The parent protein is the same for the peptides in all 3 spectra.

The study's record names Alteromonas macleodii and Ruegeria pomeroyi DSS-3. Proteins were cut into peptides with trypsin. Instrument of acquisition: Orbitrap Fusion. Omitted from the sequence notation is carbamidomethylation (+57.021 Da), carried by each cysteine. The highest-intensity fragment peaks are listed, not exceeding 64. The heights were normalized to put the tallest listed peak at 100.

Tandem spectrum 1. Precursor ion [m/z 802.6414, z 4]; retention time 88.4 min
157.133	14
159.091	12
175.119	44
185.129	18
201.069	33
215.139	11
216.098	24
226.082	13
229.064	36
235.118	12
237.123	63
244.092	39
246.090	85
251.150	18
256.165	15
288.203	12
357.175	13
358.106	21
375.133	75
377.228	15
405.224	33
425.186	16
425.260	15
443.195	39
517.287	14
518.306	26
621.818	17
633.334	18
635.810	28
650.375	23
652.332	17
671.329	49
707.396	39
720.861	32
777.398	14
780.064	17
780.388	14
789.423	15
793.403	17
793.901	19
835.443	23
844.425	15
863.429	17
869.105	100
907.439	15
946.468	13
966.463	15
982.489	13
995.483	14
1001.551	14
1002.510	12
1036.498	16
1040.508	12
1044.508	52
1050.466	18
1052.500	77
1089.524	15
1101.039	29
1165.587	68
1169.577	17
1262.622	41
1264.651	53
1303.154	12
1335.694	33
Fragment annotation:
175.12	y1 +R
288.20	y2 +L
425.26	y3 +H
650.38	y5 +PQ
707.40	y6 +G
835.44	y7 +Q
995.48	y8 +C
1052.50	y9 +G
1165.59	y10 +L
1264.65	y11 +V
1335.69	y12 +A
844.43	y16²⁺
966.46	y18²⁺ +DE
1044.51	y20²⁺ +GV
1101.04	y21²⁺ +L
1169.58	y22²⁺ +H
1303.15	y25²⁺ +PGL
869.11	y25³⁺
907.44	y26³⁺ +D
246.09	b2 +MN
375.13	b3 +E
229.06	b2-NH3
358.11	b3-NH3
216.10	internal GTG
226.08	internal NE-H2O
244.09	internal NE
251.15	internal LH
357.18	internal NEI
405.22	internal PGLH
518.31	internal PGLHL
Candidate: MNEIDPGLHLGVDEGTGHAVLGCQGPQHLR, probability 99%

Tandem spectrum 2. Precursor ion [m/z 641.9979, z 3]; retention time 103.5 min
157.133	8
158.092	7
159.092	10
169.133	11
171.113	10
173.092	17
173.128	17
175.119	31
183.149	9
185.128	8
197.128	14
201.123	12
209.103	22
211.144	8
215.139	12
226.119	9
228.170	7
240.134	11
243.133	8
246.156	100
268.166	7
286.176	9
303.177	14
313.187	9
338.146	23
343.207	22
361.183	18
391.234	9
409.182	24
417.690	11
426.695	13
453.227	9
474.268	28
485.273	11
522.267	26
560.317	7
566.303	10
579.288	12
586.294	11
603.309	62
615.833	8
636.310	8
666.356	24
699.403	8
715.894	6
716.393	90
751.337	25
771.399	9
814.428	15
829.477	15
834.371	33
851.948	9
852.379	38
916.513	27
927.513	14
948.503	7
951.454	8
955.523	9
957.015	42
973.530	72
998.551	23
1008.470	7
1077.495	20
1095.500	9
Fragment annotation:
175.12	y1 +R
246.16	y2 +A
361.18	y3 +D
474.27	y4 +L
603.31	y5 +E
716.39	y6 +L
829.48	y7 +L
916.51	y8 +S
973.53	y9 +G
209.10	b2 +AH
338.15	b3 +E
409.18	b4 +A
522.27	b5 +L
579.29	b6 +G
636.31	b7 +G
751.34	b8 +D
852.38	b9 +T
426.70	b9²⁺
951.45	b10 +V
1008.47	b11 +G
1095.50	b12 +S
158.09	y1-NH3
955.52	y9-H2O
834.37	b9-H2O
417.69	b9-H2O²⁺
1077.50	b12-H2O
157.13	internal AL-CO
171.11	internal LG
173.13	internal TV-CO
185.13	internal AL
201.12	internal TV
215.14	internal LE-CO
243.13	internal LE
Candidate: AHEALGGDTVGSLLELDAR, probability 99%

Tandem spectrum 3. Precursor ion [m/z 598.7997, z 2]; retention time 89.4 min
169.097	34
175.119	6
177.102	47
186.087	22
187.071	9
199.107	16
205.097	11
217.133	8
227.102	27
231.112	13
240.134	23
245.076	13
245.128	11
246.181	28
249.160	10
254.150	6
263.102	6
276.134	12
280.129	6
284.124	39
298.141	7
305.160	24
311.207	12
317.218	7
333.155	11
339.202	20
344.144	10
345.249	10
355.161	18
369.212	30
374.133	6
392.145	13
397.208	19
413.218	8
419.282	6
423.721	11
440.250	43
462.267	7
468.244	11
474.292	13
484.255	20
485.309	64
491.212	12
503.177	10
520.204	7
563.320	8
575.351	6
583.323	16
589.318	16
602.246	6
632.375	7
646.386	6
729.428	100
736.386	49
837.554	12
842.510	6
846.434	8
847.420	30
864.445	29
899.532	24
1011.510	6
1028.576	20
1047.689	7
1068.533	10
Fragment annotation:
246.18	y2 +VK
345.25	y3 +V
474.29	y4 +E
589.32	y5 +D
736.39	y6 +F
864.45	y7 +Q
1011.51	y8 +F
1068.53	y9 +G
186.09	b3 +GAG
333.16	b4 +F
846.43	y7-H2O
847.42	y7-NH3
423.72	y7-H2O²⁺
305.16	a4
276.13	internal AGF
344.14	internal DEV
374.13	internal FDE-H2O
392.15	internal FDE
491.21	internal FDEV
520.20	internal QFDE
Candidate: GAGFQFDEVVK, probability 99%
Likely interfering peptide: APEGLPFPAAVK (2+, m/z 598.84): b2 169.10, b3 298.14, y3 317.22, b4 355.16, b5 468.24, y5 485.31, y6 632.38, y7 729.43, y8 842.51, y9 899.53, y10 1028.58

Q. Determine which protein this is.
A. Elongation factor G (SPO3533, Q5LMN0, Ruegeria pomeroyi).

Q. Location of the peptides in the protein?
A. AHEALGGDTVGSLLELDAR (318-336), MNEIDPGLHLGVDEGTGHAVLGCQGPQHLR (403-432), GAGFQFDEVVK (492-502).

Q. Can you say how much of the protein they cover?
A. 60 of 668 residues; coverage 9%.